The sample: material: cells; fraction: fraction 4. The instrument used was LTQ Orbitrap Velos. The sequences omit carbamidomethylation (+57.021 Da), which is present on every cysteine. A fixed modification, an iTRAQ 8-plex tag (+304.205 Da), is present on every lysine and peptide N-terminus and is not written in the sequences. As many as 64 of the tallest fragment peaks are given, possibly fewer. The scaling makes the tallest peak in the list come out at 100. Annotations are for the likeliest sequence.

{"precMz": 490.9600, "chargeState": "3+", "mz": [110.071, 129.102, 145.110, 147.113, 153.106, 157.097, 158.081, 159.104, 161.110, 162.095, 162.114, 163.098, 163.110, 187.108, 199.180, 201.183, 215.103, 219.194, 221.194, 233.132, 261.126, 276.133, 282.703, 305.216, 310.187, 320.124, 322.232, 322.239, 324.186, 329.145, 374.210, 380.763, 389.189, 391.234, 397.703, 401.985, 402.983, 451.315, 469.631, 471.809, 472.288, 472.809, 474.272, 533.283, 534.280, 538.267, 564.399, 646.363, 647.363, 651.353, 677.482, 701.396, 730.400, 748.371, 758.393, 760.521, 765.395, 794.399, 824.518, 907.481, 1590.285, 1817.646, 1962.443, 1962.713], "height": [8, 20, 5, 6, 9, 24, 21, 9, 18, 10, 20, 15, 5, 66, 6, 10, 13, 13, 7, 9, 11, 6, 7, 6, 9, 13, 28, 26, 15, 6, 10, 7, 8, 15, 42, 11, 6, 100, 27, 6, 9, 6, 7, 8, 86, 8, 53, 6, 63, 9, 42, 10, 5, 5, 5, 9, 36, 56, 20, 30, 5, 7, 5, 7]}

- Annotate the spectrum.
  y(1) (451.32); y(2) (564.40); y(2)++ (282.70); y(3) (677.48); y(4) (824.52); b(3) (647.36); b(4) (794.40); b(5) (907.48); y(4)-CH4SO (760.52); b(4)-CH4SO (730.40); p-CH4SO+++ (469.63); internal M(+15.99)LL (374.21); cleaved tag (305.22)

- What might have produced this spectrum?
  VQDM(+15.99)LLK
Estimated probability: 98%
Other candidates: -

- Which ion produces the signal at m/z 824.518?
  The peak at m/z 824.518 comes from y(4), that is, the last 4 residues (MLLK), charge 1+.